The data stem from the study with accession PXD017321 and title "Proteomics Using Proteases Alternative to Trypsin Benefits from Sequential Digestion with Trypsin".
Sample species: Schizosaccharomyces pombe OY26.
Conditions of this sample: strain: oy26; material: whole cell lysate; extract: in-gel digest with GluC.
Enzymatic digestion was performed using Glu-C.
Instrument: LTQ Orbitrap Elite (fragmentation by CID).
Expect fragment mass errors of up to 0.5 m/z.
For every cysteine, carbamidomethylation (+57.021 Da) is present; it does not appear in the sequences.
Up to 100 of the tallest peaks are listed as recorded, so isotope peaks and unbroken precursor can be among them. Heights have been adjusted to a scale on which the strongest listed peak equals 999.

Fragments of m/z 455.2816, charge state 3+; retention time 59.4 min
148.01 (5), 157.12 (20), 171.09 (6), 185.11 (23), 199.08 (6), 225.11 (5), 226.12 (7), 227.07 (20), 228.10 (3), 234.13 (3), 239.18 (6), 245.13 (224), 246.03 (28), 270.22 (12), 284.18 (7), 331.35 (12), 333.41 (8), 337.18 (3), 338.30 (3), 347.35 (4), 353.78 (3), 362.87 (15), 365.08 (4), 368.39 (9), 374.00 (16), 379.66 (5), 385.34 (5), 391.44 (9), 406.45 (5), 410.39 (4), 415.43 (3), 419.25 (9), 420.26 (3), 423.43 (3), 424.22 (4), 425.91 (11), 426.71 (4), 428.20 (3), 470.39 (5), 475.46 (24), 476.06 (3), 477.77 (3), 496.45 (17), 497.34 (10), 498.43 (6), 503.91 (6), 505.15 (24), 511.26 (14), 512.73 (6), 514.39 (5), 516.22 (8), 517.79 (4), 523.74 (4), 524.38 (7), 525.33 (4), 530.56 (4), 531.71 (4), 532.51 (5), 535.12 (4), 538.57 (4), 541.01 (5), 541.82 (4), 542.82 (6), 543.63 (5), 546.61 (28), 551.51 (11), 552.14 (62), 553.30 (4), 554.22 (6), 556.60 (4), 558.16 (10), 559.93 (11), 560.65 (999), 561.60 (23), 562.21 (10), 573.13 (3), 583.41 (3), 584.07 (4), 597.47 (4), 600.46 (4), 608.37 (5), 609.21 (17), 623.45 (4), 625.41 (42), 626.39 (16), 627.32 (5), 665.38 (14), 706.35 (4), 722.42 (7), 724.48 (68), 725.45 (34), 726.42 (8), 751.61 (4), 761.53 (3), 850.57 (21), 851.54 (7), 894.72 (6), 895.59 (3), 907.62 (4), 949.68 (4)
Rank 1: GLVKKGVIVPQPE, probability 90%
PTMs: none
Molecular formula: C63H110N16O17
Precursor mass error: -0.4 ppm
Taxon: Schizosaccharomyces pombe
Observed mass: 1362.823 Da
Explained peaks:
227.07: y2-H2O
245.13: y2
560.65: b11^2